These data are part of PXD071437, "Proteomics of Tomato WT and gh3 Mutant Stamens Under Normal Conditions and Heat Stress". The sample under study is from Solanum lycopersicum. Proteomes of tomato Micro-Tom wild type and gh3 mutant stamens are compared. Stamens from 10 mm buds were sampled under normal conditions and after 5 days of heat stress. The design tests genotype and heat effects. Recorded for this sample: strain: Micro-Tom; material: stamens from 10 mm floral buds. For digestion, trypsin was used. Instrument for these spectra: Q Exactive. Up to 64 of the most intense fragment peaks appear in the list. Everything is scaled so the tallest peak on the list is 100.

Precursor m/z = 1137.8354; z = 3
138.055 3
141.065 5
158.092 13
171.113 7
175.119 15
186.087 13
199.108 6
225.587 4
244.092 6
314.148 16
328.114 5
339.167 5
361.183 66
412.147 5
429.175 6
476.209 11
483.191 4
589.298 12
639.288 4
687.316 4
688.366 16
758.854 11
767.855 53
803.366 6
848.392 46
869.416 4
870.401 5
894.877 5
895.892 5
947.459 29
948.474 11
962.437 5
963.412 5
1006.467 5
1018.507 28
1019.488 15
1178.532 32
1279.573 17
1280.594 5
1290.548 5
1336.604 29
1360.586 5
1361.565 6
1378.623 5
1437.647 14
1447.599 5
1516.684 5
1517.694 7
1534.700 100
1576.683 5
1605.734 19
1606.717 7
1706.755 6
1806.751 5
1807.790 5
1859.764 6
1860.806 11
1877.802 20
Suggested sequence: NAQDAGVNVHYYEDETAPTGTC[+57.0215]AVC[+57.0215]VLDGER (99%)
Mods: carbamidomethylation on C22 and carbamidomethylation on C25 | Molecular formula: C141H215N41O54S2 | Explained intensity: 84% | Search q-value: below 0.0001 | Measured neutral mass: 3410.484 Da
Identified fragments: a2 at 158.092, int. AV at 171.113, y1 at 175.119, b2 at 186.087, int. PT at 199.108, int. QD at 244.092, b3 at 314.148, y3 at 361.183, b4-17 at 412.147, b4 at 429.175, y4 at 476.209, b5-17 at 483.191, y5 at 589.298, y6 at 688.366, y14-18^2 at 758.854, y14^2 at 767.855, y15^2 at 803.366, y7 at 848.392, b9 at 869.416, b16-18^2 at 894.877, y8 at 947.459, b10 at 1006.467, y9 at 1018.507, y10 at 1178.532, y11 at 1279.573, y12 at 1336.604, y24^2 at 1378.623, y13 at 1437.647, y14-18 at 1516.684, y14-17 at 1517.694, y14 at 1534.700, b14 at 1576.683, y15 at 1605.734, y16 at 1706.755, b16 at 1806.751, b17-18 at 1859.764, b17 at 1877.802